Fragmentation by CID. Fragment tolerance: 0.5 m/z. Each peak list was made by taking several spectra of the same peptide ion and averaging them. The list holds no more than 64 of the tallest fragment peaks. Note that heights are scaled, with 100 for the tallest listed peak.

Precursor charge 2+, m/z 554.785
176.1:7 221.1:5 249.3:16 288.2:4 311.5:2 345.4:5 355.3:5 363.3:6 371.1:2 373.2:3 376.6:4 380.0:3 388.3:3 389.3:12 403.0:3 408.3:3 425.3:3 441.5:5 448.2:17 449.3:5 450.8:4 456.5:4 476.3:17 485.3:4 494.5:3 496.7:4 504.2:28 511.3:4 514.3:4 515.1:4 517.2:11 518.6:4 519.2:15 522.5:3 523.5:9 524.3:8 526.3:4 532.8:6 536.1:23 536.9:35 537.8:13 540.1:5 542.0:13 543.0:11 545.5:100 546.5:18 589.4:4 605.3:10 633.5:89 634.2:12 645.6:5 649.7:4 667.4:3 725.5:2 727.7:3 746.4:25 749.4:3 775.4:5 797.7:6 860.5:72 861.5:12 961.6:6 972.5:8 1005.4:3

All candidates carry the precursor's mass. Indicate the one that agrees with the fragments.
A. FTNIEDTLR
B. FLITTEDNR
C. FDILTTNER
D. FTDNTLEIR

Answer: A
Matches among the b and y ions: 11 for A, 3 for B, 3 for C and 5 for D.

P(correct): 0.99
Peak labels: 288.2 [y2] | 389.3 [y3] | 504.2 [y4] | 633.5 [y5] | 746.4 [y6] | 860.5 [y7] | 961.6 [y8] | 249.3 [b2] | 363.3 [b3] | 476.3 [b4] | 605.3 [b5] | 221.1 [a2] | 545.5 [precursor-H2O++] | 861.5 [y7 isotope]